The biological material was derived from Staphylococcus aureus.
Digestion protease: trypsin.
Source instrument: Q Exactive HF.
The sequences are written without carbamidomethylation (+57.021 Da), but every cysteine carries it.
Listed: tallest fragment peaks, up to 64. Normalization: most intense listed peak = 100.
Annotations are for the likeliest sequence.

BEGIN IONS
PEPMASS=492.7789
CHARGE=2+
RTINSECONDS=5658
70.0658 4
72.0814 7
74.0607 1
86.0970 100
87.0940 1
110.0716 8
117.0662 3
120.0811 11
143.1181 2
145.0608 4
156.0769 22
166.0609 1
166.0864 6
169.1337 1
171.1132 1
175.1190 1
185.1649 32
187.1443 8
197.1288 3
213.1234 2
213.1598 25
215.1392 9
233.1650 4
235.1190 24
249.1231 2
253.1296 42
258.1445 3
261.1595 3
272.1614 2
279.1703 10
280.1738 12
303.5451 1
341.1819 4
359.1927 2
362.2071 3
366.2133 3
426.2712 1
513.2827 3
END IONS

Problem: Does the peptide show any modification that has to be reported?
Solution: No modifications to list.

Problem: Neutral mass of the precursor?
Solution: That works out to 983.543 Da: (m/z − 1.00728) × 2.

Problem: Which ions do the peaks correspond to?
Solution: 70.07 immonium P, 74.06 immonium T, 86.10 immonium L/I, 110.07 immonium H, 117.07 a2, 120.08 immonium F, 143.12 internal GL-CO, 145.06 b2, 156.08 y1, 171.11 internal GL, 187.14 internal LT-CO, 197.13 internal LT-H2O, 215.14 internal LT, 233.17 internal LF-CO, 235.12 y2-H2O, 253.13 y2, 258.14 b3, 261.16 internal LF, 272.16 internal GLT, 341.18 b4-H2O, 359.19 b4, 362.21 internal TLF, 366.21 y3, 513.28 y4

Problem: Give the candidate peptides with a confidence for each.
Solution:
1) SGLTLFLPH (high, 99%)

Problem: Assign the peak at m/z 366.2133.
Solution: m/z 366.2133 is y3: the last 3 residues (LPH), charge 1+.